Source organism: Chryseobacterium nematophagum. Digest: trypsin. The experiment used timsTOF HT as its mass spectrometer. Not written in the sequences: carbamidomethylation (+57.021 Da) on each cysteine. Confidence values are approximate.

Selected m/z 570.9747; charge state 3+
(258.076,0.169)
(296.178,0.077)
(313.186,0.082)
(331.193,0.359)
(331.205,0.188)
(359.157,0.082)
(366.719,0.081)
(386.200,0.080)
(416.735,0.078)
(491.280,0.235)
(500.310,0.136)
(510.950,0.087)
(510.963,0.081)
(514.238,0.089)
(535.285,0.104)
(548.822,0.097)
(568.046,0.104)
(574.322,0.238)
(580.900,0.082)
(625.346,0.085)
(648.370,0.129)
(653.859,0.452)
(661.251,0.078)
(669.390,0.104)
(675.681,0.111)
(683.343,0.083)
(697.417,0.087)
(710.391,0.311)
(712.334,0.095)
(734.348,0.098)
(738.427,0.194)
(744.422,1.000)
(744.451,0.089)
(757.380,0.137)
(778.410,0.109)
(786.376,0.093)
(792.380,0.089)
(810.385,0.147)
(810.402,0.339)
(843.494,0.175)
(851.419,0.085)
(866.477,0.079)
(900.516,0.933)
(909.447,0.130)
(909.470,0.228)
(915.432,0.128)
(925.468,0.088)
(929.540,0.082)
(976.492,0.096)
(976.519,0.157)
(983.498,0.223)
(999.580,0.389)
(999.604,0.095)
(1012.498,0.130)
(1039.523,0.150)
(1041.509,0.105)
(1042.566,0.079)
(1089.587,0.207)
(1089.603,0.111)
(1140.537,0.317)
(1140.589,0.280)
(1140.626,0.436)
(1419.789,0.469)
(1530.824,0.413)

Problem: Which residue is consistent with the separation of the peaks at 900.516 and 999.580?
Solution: Difference 99.064, in line with valine (V) (residue mass 99.068).

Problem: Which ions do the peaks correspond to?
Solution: {"y3": 331.19, "y5": 574.32, "y7": 744.42, "y8": 843.49, "y9": 900.52, "y10": 999.58, "y12^2": 625.35, "y13^2": 653.86, "y14": 1419.79, "y14^2": 710.39, "b6": 712.33, "y3-H2O": 313.19, "y6-H2O": 669.39, "y10-H2O^2": 491.28, "y15-NH3": 1530.82}

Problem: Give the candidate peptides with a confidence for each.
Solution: YQLGSYVGVGIKDPSK [99%]

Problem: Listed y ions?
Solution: y3, y5, y7, y8, y9, y10, y12, y13 and y14.

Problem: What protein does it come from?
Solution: T9SS C-terminal target domain-containing protein (D1632_17435, A0A3M7L7U5), residues 91 to 106 (not unique: other genes encoding it, 1).

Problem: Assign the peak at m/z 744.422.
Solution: It is y7 at m/z 744.422: the last 7 residues (GIKDPSK), charge 1+.